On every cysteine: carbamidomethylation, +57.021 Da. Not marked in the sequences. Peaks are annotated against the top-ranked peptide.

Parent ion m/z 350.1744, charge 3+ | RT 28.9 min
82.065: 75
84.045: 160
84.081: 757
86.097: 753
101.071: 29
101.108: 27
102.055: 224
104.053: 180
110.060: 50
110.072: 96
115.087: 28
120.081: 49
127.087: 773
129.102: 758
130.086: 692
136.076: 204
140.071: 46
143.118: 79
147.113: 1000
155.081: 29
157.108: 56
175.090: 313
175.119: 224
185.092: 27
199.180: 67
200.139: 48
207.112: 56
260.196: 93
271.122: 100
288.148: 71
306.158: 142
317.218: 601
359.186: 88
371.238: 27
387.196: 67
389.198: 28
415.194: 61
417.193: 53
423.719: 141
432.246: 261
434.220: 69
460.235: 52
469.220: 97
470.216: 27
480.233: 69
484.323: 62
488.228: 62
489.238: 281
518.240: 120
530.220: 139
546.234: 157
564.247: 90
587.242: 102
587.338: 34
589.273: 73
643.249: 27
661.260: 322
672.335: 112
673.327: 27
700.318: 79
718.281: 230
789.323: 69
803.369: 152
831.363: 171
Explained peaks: 147.11: y1 +K; 260.20: y2 +L; 317.22: y3 +G; 432.25: y4 +N[+0.9840]; 423.72: y7^2 +REE; 489.24: y8^2 +M; 359.19: b3 +AMR; 488.23: b4 +E; 789.32: b7 +EN[+0.9840]G; 129.10: y1-18; 130.09: y1-17; 480.23: y8-18^2; 470.22: b4-18; 175.09: a2; 460.24: a4; 288.15: int. MR; 415.19: int. REE; 417.19: int. MRE; 530.22: int. REEN[+0.9840]; 546.23: int. MREE; 84.05: imm E-18; 84.08: imm K-17; 86.10: imm L/I; 101.11: imm K; 102.06: imm E; 104.05: imm M
Suggested sequence: AMREEN[+0.9840]GLK
Probability: 99%
Elemental formula: C42H73N13O16S
Mass error: -0.5 ppm
Cleavages seen: 8 of 8
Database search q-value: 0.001
Residues whose order the peaks leave open: none

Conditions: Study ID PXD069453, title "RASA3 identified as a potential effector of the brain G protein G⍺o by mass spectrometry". Origin (species): Mus musculus. Sample conditions: material: whole brain lysate immunoprecipitate; treatment: anti-Gαo IP, GTPγS; dose: 100 µM nucleotide; extract: gel plug in-gel tryptic digest. Digestion of the proteins employed trypsin. Run on Q Exactive Plus.